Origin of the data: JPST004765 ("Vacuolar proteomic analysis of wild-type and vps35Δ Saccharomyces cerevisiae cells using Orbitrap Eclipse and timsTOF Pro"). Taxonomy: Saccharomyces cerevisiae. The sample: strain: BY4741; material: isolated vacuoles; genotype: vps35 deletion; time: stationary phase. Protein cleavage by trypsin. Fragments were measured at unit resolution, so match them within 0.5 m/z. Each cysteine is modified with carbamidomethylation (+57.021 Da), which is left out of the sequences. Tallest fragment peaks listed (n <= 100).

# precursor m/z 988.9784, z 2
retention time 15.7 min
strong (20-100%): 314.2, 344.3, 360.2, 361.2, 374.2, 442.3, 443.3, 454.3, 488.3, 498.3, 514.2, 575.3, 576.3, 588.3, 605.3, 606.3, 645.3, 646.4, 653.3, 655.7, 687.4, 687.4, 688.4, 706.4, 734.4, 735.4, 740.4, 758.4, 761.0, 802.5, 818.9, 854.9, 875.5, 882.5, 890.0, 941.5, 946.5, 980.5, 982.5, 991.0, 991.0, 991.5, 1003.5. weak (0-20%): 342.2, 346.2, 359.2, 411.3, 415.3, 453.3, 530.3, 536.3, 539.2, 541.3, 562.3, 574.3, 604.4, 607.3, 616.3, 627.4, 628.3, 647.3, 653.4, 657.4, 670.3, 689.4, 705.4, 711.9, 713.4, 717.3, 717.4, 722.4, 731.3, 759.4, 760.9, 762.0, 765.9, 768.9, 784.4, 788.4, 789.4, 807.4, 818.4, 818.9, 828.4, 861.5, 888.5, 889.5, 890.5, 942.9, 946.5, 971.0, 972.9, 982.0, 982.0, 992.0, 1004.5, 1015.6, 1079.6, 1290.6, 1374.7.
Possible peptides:
- LDLSSEISEGGSNLSQGQR, firm
PTMs: none
Chemical formula: C79H133N25O34
Monoisotopic mass: 1975.9447 Da
Error: -1.2 ppm
Intensity explained: 26%
Bond coverage: 11 of 18
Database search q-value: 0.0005
Neutral mass: 1975.942 Da
Specificity: one end was not made by the enzyme
Order taken from the database: L1-L3, S4-E6, S8-E9, G17-R19
Peak identities: a(3) = 314.2, b(3) = 342.2, y(3) = 360.2, b(4)-H2O = 411.3, y(4) = 488.3, b(5)-H2O = 498.3, y(5) = 575.3, y(5) 13C = 576.3, b(6)-H2O = 627.4, b(6) = 645.3, y(6) = 688.4, y(6) 13C = 689.4, b(7)-H2O = 740.4, b(7) = 758.4, b(7) 13C = 759.4, y(7)-H2O = 784.4, y(7) = 802.5, y(16)²⁺ = 818.4, y(8) = 889.5, y(9) = 946.5, y(10) = 1003.5